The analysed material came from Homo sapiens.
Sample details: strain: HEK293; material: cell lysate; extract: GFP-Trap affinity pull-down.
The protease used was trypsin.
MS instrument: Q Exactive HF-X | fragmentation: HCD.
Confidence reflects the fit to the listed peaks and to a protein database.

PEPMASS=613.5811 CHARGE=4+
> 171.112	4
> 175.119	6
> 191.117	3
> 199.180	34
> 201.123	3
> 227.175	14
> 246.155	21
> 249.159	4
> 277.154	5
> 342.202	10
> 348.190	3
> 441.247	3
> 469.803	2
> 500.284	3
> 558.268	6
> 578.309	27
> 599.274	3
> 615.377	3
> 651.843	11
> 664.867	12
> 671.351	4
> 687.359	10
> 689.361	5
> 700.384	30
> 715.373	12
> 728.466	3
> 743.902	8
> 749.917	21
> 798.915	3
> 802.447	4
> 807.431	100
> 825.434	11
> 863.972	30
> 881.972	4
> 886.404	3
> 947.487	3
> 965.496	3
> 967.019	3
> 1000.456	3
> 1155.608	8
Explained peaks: 578.309: y10^2; 246.155: y2; 715.373: y6; 825.434: y14^2; 651.843: y11^2; 687.359: y12^2; 743.902: y13^2; 1155.608: y10; 175.119: y1; 558.268: b7-18; 689.361: b8; 171.112: b2; 802.447: b9; 671.351: b8-18; 881.972: y15^2; 965.496: b10; 441.247: PTNK internal; 348.190: YLA internal; 967.019: y17^2; 947.487: b10-18
Possible sequences:
1. IGSGGFGLIYLAFPTNKPEKDAR (99%)
Mods: none; Calculated mass: 2450.2958 Da; Precursor mass error: -0.2 ppm; Bond coverage: 11 of 22; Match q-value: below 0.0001; Species: Homo sapiens; Measured neutral mass: 2450.295 Da